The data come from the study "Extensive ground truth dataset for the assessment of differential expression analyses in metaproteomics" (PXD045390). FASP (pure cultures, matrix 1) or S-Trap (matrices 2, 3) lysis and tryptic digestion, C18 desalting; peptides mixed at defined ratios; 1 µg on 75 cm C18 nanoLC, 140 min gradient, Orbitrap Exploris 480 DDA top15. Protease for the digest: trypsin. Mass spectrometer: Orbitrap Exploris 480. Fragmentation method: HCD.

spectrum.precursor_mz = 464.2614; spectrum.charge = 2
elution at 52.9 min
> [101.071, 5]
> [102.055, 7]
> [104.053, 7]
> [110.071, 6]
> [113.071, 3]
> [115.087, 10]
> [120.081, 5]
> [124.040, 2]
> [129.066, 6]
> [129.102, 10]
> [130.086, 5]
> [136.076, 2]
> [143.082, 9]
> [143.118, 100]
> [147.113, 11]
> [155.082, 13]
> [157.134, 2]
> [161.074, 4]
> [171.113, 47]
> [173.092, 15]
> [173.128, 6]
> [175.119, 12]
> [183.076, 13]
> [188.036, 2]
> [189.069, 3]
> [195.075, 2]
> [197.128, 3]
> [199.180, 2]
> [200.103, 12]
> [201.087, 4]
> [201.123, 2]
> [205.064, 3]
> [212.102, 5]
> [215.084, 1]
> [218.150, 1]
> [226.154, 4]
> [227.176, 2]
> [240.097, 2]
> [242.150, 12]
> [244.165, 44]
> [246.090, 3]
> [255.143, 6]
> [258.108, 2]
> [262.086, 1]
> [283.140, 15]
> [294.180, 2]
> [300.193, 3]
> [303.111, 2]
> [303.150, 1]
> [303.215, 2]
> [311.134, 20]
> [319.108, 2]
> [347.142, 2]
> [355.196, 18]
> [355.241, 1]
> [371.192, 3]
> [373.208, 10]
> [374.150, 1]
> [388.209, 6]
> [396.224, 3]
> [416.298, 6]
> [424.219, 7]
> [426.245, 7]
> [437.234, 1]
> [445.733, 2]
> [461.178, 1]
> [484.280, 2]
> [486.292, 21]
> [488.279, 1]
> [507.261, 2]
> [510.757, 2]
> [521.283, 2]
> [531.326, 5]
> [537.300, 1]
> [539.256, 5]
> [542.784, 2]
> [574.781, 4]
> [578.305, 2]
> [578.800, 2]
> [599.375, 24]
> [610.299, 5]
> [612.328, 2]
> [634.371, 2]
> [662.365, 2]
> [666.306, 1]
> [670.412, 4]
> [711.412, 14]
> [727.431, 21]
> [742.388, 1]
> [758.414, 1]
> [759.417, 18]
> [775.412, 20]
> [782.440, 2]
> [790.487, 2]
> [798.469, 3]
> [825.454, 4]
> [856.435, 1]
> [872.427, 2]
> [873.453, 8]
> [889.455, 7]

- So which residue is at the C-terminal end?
  Lysine, K.

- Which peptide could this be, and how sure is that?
  EAGALIEPK [very high, 99%]

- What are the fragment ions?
  147.113 y1, 244.165 y2, 373.208 y3, 486.292 y4, 599.375 y5, 300.193 y5++, 670.412 y6, 727.431 y7, 798.469 y8, 201.087 b2, 258.108 b3, 129.102 y1-H2O, 130.086 y1-NH3, 226.154 y2-H2O, 355.196 y3-H2O, 183.076 b2-H2O, 240.097 b3-H2O, 311.134 b4-H2O, 424.219 b5-H2O, 537.300 b6-H2O, 102.055 a1, 173.092 a2, 200.103 int AGA
Probably mixed in: AVAAGM(+15.99)NPMDLKR (3+, m/z 463.90): 171.113 b2, 175.119 y1, 242.150 b3, 303.215 y2, 416.298 y3, 531.326 y4, 662.365 y5, 759.417 y6